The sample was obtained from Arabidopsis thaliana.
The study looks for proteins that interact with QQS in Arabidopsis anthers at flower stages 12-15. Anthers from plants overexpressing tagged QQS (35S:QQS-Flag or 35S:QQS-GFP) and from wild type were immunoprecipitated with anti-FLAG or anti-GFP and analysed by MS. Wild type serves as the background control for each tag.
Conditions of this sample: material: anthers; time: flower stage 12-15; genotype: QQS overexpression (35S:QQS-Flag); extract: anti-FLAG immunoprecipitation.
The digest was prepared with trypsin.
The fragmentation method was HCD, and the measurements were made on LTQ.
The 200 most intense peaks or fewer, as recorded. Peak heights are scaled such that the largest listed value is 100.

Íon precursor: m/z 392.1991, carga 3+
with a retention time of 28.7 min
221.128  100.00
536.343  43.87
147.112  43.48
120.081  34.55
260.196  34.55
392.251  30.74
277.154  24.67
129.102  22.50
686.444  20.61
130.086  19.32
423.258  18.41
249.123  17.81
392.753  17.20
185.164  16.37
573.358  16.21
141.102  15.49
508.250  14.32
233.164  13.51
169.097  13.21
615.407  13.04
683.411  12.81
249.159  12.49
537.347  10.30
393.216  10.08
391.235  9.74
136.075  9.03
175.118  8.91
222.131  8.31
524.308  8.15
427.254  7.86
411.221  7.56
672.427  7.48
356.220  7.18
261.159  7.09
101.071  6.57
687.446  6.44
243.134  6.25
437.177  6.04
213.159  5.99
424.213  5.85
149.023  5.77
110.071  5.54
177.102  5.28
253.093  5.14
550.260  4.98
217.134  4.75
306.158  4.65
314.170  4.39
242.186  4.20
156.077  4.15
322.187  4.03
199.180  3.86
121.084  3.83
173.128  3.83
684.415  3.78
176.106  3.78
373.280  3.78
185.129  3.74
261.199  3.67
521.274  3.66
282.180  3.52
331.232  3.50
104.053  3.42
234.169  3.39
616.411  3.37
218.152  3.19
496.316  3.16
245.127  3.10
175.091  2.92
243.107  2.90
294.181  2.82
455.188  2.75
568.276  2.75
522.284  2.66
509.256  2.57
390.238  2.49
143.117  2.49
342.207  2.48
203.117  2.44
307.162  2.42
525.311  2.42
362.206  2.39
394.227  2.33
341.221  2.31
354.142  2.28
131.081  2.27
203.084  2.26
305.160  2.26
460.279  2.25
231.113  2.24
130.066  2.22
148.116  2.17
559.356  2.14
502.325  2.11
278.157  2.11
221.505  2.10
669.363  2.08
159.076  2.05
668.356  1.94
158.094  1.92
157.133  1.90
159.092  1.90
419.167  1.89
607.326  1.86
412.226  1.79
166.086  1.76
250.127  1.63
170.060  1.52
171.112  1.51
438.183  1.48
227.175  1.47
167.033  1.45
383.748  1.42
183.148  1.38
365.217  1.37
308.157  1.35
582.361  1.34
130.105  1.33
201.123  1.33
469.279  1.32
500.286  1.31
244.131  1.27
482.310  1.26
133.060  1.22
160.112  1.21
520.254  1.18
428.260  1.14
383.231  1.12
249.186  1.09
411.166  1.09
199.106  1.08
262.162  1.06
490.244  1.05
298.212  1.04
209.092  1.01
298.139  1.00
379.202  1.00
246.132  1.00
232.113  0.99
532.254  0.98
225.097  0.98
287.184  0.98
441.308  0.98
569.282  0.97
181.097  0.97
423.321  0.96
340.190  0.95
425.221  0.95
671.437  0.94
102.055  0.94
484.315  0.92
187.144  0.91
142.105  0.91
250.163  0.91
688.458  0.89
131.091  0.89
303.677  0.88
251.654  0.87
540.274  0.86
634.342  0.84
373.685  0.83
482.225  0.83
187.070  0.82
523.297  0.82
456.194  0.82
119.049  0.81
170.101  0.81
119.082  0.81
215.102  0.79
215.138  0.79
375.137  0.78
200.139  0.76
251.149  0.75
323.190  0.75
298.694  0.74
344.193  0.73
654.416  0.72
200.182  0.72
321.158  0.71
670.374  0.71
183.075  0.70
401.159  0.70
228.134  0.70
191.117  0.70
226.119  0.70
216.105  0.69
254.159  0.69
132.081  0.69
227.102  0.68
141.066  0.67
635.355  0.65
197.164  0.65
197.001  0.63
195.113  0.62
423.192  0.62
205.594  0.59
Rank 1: DHTTLVDAFR
Estimated confidence: 0.90
Calculated mass: 1173.5778 Da
Precursor error: -2.0 ppm
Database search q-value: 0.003
Observed mass: 1173.575 Da
Order not fixed by the main ion series: D1-H2, D7-A8
Peak assignments: 110.071 is Imm-H, 120.081 is Imm-F, 121.084 is Imm-F isotope, 158.094 is y1-NH3, 175.118 is y1, 225.097 is a2, 253.093 is b2, 305.160 is y2-NH3, 322.187 is y2, 323.190 is y2 isotope, 354.142 is b3, 437.177 is b4-H2O, 438.183 is b4-H2O isotope, 455.188 is b4, 456.194 is b4 isotope, 490.244 is y4-H2O, 508.250 is y4, 509.256 is y4 isotope, 521.274 is y9-H2O 2+, 540.274 is a5, 550.260 is b5-H2O, 568.276 is b5, 569.282 is b5 isotope